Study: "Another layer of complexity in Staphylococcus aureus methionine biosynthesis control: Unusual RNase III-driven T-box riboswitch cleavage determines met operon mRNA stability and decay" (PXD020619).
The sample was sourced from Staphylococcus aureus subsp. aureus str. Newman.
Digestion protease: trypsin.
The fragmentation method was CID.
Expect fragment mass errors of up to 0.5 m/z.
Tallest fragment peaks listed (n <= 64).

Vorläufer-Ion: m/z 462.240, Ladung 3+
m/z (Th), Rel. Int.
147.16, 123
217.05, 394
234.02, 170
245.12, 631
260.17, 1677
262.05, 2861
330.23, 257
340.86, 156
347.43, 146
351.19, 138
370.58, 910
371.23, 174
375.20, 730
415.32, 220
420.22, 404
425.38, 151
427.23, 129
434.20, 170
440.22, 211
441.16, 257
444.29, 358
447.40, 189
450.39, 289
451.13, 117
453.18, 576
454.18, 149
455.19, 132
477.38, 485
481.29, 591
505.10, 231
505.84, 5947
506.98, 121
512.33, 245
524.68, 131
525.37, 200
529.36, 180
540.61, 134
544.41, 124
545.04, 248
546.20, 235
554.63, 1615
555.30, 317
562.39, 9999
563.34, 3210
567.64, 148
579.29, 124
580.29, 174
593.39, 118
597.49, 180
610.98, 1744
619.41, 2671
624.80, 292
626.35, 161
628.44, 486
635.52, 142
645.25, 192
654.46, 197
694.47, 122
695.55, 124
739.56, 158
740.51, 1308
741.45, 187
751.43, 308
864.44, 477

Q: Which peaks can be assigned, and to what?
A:
m/z 260.17: y2+ +IK
m/z 512.33: y4+ +HD
m/z 740.51: y6+ +PM
m/z 370.58: y6++
m/z 420.22: y7++ +V
m/z 477.38: y8++ +N
m/z 562.39: y10++ +IG
m/z 619.41: y11++ +N
m/z 262.05: b2+ +FN
m/z 245.12: b2-NH3+
m/z 505.84: y9++ or b9++
m/z 554.63: b10-H2O++ or b10-NH3++
m/z 610.98: b11-H2O++ or y11-NH3++
m/z 741.45: y6+ 13C

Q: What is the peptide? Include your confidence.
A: FNIGNVPMHDIK - 0.99

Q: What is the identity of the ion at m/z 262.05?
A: m/z 262.05 represents b2+, namely the first 2 residues (FN), charge 1+.

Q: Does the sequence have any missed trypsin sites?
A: None were missed.

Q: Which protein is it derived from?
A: YokE-like PH domain-containing protein (NWMN_2196, A0A0H3KIA8), residues 80 to 91.